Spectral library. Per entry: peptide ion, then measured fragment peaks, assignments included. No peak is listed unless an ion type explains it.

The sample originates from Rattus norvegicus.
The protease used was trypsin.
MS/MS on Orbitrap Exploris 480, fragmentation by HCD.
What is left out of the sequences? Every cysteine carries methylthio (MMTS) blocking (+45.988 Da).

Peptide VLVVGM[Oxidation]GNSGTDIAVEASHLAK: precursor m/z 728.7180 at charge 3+
110.071 6 immonium H
129.102 11 y(1)-18
130.086 3 y(1)-17
143.118 3 int(AV-28)
147.113 9 y(1)
171.113 3 int(AV)
171.149 15 int(VV-28)
185.165 52 a(2)
199.144 7 int(VV)
201.124 4 y(2)-17
205.064 4 int(GM[Oxidation])
213.160 100 b(2)
218.150 7 y(2)
229.119 3 int(DI)
256.165 4 int(VVG)
312.228 43 b(3)
331.234 5 y(3)
369.252 2 int(LVVG)
383.301 4 a(4)
411.296 6 b(4)
427.741 4 y(8)^2
463.262 3 y(9)^2
468.294 7 y(4)
555.327 8 y(5)
615.355 3 b(6)
626.363 17 y(6)
699.860 4 y(14)^2
755.404 35 y(7)
776.398 3 y(16)-18^2
785.397 15 y(16)^2
854.473 29 y(8)
858.914 7 y(17)^2
878.420 6 y(18)-18^2
878.910 9 y(18)-17^2
887.426 46 y(18)^2
904.958 8 y(19)-64^2
918.453 3 b(19)-18^2
925.510 40 y(9)
927.954 5 y(19)-18^2
928.451 6 y(19)-17^2
936.960 26 y(19)^2
986.491 10 y(20)^2
1038.590 11 y(10)
1146.551 11 b(12)
1153.617 11 y(11)
1254.664 5 y(12)
1311.691 11 y(13)
1398.716 9 y(14)
1569.786 4 y(16)
Estimated confidence: confident, 99%

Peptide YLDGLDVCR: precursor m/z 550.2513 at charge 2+
136.076 100 immonium Y
158.093 2 y(1)-17
175.119 16 y(1)
187.108 4 int(DV-28)
215.101 3 int(DV)
249.160 62 a(2)
277.154 11 b(2)
286.141 6 int(LDG)
307.090 3 y(2)-17
324.115 2 y(2)
392.184 3 b(3)
401.166 3 int(DGLD)
423.183 13 y(3)
538.211 10 y(4)
651.300 3 y(5)
708.315 32 y(6)
805.332 2 y(7)-18
823.343 98 y(7)
936.430 17 y(8)
Estimated confidence: confident, 99%